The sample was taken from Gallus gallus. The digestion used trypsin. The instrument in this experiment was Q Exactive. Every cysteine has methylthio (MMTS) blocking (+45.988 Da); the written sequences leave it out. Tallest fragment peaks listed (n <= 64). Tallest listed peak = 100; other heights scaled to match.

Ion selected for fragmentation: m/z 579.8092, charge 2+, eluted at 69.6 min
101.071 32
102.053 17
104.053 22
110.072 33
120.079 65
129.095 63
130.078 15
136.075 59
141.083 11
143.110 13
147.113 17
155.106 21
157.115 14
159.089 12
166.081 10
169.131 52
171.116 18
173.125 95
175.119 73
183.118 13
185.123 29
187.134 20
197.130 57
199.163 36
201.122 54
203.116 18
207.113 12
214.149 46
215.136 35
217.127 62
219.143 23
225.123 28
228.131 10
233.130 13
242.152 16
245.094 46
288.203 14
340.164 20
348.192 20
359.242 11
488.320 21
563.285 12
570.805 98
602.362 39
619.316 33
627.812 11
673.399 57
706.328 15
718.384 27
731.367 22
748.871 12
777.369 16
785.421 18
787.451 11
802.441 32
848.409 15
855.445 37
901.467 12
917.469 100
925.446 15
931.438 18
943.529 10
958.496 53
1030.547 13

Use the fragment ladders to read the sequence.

Precursor m/z 579.8092 at 2+ works out to 1157.604 Da neutral mass.

y ladder from the C-terminus, baseline water + proton = 19.018:
y1 175.119: +156.101 = R
y2 288.203: +113.084 = L/I
y4 488.320: +200.117 = a mass that would fit L/I + S, or T + V
y5 602.362: +114.042 = N
y6 673.399: +71.037 = A
y7 802.441: +129.042 = E
y8 917.469: +115.028 = D
y9 1030.547: +113.078 = L/I
Interval from the last y ion to the full peptide (MH+): 128.06 = Q

Putting the steps together: QLDEAN[gap 200.117]LR. This is not a full sequence. L = Leu or Ile.

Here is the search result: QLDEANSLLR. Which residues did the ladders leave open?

SL weighs 200.116, for the gap of 200.117.
Total: 1157.604 Da calculated, 1157.604 Da from the precursor.

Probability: 99%
Ion assignments: [(175.12, "y1 +R"), (288.20, "y2 +L"), (488.32, "y4 +SL"), (602.36, "y5 +N"), (673.40, "y6 +A"), (802.44, "y7 +E"), (917.47, "y8 +D"), (1030.55, "y9 +L"), (242.15, "b2 +QL"), (785.42, "y7-NH3"), (225.12, "b2-NH3"), (101.07, "a1"), (570.81, "p-H2O 2+")]